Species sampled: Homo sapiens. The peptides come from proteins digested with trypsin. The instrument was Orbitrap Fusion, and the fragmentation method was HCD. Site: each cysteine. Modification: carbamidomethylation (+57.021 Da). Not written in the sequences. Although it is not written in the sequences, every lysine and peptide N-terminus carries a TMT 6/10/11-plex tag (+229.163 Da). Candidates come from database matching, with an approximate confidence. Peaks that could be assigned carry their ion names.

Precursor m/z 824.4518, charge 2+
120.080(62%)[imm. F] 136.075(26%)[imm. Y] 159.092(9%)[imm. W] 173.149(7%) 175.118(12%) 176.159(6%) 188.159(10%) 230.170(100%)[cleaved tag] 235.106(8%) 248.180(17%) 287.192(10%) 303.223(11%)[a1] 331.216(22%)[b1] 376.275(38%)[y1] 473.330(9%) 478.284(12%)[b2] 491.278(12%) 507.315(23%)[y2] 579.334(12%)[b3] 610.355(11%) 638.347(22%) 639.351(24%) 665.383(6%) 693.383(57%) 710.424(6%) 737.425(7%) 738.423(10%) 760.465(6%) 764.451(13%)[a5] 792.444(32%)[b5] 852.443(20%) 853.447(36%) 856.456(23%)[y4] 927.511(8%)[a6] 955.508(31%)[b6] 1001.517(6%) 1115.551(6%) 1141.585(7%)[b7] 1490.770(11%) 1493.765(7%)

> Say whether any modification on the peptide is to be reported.
No, there is none to report.

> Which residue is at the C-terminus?
Lysine, K.

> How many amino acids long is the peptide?
9 amino acid residues.

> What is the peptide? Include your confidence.
1) TFTNVYWMK (0.99)

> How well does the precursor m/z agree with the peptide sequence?
The m/z calculates to 824.4521, so the error is -0.4 ppm.

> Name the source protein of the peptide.
Peptide deformylase, mitochondrial (PDF, Q9HBH1), residues 232 to 240.